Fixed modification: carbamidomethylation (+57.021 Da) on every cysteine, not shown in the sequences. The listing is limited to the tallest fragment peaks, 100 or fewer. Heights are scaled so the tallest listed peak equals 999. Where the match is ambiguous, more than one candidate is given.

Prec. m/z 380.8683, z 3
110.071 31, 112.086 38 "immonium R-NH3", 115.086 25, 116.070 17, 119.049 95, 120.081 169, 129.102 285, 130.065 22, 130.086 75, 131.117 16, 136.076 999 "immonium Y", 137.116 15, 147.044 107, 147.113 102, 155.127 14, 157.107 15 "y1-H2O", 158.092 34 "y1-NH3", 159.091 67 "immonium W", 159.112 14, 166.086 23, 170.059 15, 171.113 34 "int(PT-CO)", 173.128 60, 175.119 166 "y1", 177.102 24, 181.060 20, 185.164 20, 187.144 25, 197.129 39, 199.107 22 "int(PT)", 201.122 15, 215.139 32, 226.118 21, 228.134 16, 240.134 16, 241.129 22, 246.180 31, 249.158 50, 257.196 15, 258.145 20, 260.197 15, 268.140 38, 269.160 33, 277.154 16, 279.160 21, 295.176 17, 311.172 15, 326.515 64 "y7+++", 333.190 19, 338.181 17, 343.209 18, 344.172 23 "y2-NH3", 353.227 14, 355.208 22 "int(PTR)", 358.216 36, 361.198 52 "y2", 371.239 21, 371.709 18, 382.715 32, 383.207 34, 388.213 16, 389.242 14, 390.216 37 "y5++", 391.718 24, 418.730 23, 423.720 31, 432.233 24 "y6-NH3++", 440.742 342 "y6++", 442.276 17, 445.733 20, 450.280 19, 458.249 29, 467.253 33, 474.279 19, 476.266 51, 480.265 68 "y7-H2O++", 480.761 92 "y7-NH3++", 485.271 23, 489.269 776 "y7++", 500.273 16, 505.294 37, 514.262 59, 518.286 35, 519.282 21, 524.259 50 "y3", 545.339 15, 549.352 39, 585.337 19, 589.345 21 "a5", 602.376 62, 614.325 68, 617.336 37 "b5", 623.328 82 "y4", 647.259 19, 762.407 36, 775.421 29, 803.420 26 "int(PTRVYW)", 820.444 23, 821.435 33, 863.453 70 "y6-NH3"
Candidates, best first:
  YPTRVYWR (almost certain, 99%)
Modified residues: none; Chemical formula: C55H77N15O12; Mass error: -4.0 ppm; Intensity explained: 54%; Bonds covered: 7 of 7

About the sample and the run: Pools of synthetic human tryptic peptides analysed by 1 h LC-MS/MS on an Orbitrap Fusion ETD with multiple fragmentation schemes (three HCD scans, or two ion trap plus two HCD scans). Conditions of this sample: run type: standard. Fragmentation = HCD. Origin: chemical peptide synthesis.